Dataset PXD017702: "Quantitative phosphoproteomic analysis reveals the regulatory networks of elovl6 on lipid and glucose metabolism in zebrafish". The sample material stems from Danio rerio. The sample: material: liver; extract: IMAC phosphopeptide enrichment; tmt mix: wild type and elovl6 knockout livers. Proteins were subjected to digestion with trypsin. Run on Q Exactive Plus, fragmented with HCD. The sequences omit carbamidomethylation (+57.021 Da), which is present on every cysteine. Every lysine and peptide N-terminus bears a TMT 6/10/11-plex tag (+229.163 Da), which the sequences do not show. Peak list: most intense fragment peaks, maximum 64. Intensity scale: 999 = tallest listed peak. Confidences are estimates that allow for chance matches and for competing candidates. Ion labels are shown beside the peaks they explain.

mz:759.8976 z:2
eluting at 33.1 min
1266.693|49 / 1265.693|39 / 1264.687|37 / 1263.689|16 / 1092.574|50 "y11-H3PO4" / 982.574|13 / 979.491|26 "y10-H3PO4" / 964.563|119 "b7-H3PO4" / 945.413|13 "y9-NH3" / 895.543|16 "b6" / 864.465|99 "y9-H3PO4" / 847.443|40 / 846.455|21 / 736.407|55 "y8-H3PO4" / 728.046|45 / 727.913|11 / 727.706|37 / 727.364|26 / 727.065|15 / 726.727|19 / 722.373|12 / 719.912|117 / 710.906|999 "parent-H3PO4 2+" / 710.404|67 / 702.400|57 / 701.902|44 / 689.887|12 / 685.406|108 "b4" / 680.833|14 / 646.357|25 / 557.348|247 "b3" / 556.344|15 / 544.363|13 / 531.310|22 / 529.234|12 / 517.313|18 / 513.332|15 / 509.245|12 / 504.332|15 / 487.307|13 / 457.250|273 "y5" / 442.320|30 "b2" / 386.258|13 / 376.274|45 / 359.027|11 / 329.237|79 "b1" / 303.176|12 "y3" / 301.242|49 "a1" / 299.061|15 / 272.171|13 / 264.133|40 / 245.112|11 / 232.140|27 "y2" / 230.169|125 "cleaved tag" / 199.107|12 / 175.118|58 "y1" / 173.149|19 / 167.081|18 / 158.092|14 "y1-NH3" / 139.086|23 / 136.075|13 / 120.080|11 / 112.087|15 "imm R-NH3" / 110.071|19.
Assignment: VLDQPLS[+79.9663]PGAGR
How sure: 0.99
Also possible: -
PTMs: phosphorylation on S7
Formula: C60[13C]4H109N17[15N]O22P
Theoretical neutral mass: 1517.7806 Da
Precursor mass error: +0.0 ppm
Cleavages seen: 9 of 11
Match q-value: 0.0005
From protein: phosphatidylinositol-3,4,5-trisphosphate 5-phosphatase (inpp5d, A0A8M9Q0J1)
Protein positions: 232-243
Protein's organism: Danio rerio
Measured neutral mass: 1517.781 Da
Order taken from the database: P5-L6, P8-G9